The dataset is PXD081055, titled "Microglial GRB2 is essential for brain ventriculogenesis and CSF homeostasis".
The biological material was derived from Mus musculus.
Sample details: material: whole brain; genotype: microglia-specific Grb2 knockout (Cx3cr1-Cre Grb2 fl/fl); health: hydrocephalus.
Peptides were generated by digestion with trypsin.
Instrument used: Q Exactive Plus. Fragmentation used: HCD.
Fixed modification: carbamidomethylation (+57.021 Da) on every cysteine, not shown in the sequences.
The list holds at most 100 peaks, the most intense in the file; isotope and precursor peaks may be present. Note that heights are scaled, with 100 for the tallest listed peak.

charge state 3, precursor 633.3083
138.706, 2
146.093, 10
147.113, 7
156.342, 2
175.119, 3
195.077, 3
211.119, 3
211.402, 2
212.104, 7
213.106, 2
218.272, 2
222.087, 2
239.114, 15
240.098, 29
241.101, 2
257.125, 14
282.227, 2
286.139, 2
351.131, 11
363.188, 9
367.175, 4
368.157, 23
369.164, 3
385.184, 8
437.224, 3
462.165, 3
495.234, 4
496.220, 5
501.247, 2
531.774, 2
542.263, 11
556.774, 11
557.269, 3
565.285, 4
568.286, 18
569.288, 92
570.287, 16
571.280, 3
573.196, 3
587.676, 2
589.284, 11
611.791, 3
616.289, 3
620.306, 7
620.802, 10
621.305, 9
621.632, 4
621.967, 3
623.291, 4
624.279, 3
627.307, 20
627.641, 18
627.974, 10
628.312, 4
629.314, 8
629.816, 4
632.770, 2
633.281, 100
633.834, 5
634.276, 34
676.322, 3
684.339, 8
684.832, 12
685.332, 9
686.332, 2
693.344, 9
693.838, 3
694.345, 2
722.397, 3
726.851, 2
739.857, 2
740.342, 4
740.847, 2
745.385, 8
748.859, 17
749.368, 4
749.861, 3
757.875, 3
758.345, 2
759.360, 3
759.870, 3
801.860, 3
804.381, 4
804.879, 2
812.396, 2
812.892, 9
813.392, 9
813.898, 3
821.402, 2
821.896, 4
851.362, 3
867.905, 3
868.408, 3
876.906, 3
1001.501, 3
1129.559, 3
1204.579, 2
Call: QQQQQQQQQRPESEK 99%
Modifications: none
Elemental formula: C75H124N28O30
Precursor mass error: -0.4 ppm
Intensity explained: 46%
Backbone bonds with an ion: 11 of 14
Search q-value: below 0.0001
Protein: ATP-dependent RNA helicase DHX29 (Dhx29, Q6PGC1)
Location: 499-513
Protein's organism: Mus musculus
Measured neutral mass: 1896.903 Da
Stretches of unproven order: P11-E12, S13-E14
Marked peaks:
y1 147.113
y3 363.188
y5 589.284
y6 745.385
y7 2+ 437.224
y8 1001.501
y9 1129.559
y9 2+ 565.285
y10 2+ 629.314
y11 2+ 693.344
y13 2+ 821.402
b2 257.125
b3 385.184
y5-H2O 2+ 286.139
y9-NH3 2+ 556.774
y10-H2O 2+ 620.306
y10-NH3 2+ 620.802
y11-H2O 2+ 684.339
y11-NH3 2+ 684.832
y12-NH3 2+ 748.859
y13-H2O 2+ 812.396
y13-NH3 2+ 812.892
b2-H2O 239.114
b2-NH3 240.098
b3-H2O 367.175
b3-NH3 368.157
b4-H2O 495.234
b4-NH3 496.220
b5-H2O 623.291
b5-NH3 624.279
b12-H2O 2+ 759.360
prec-H2O 3+ 627.307
b2-NH3 isotope 241.101
b3-NH3 isotope 369.164
y10-NH3 2+ isotope 621.305
prec-H2O 3+ isotope 627.641
prec-H2O 3+ 2nd isotope 627.974
prec-H2O 3+ 3rd isotope 628.312
y10 2+ isotope 629.816
y11-NH3 2+ isotope 685.332
y12-NH3 2+ isotope 749.368
y13-NH3 2+ isotope 813.392
y13-NH3 2+ 2nd isotope 813.898